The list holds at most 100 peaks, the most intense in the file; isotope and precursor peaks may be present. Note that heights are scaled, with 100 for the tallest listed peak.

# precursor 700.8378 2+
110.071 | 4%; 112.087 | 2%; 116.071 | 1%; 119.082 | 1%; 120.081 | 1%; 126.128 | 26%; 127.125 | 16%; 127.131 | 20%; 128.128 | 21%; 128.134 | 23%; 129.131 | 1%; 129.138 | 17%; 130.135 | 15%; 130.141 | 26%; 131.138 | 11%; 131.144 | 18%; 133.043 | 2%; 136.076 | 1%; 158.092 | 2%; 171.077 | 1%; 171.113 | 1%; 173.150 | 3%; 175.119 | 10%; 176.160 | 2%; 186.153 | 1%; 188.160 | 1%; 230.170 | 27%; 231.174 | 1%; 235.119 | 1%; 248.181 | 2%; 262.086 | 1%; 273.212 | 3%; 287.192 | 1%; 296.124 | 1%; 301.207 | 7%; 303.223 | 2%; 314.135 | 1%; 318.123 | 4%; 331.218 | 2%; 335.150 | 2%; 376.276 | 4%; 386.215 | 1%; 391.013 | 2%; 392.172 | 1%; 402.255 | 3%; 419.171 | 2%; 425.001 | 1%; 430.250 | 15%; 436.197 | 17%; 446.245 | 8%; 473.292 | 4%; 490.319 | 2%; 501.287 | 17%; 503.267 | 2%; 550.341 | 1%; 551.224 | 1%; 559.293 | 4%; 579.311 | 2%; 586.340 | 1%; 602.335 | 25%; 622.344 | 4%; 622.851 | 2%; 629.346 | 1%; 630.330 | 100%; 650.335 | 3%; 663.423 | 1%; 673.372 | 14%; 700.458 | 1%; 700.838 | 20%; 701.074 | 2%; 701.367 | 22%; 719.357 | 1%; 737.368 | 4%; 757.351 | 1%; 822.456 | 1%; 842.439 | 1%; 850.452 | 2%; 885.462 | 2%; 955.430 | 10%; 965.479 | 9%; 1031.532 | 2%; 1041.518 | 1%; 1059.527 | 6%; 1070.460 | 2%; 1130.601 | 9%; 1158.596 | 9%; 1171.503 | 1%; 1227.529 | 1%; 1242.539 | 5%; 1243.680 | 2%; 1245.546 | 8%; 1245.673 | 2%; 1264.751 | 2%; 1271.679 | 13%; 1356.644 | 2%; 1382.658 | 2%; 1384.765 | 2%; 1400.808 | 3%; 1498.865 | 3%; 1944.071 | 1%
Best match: [TMT6plex]-TDGFSLDTC[Carbamidomethyl]R
Estimated probability: 99%
Mods: a TMT 6/10/11-plex tag on the N-terminus and carbamidomethylation on C9
Formula: C55[13C]4H94N15[15N]O21S
Theoretical neutral mass: 1399.6605 Da
Share of listed intensity explained: 50%
Bonds covered: 9 of 9
From protein: Calpain small subunit 2 (CAPNS2, Q96L46)
Protein positions: 116-125
Taxon: Homo sapiens
Observed mass: 1399.661 Da
Order not fixed by the main ion series: none
What each peak is:
112.087 → R-17 immonium
120.081 → F immonium
126.128 → reporter ion
127.125 → reporter ion
127.131 → reporter ion
128.128 → reporter ion
128.134 → reporter ion
129.131 → reporter ion
129.138 → reporter ion
130.135 → reporter ion
130.141 → reporter ion
131.138 → reporter ion
131.144 → reporter ion
133.043 → C(cam) immonium
158.092 → y1-17
175.119 → y1
230.170 → cleaved tag
231.174 → cleaved tag 13C
303.223 → a1
318.123 → y2-17
331.218 → b1
335.150 → y2
419.171 → y3-17
436.197 → y3
446.245 → b2
503.267 → b3
551.224 → y4
622.344 → a4
650.335 → b4
700.838 → precursor^2
719.357 → b5-18
737.368 → b5
822.456 → a6
850.452 → b6
955.430 → y8
965.479 → b7
1070.460 → y9

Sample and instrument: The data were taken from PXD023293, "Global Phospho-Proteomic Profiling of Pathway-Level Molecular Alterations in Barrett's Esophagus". The biological material was derived from Homo sapiens. Sample details: material: esophageal biopsy; multiplexed: Barrett's esophagus, paired adjacent normal and non-Barrett's control biopsies. The peptides come from proteins digested with trypsin. Acquired on Q Exactive HF-X. The software merged each recognised isotope cluster into one peak at charge 1.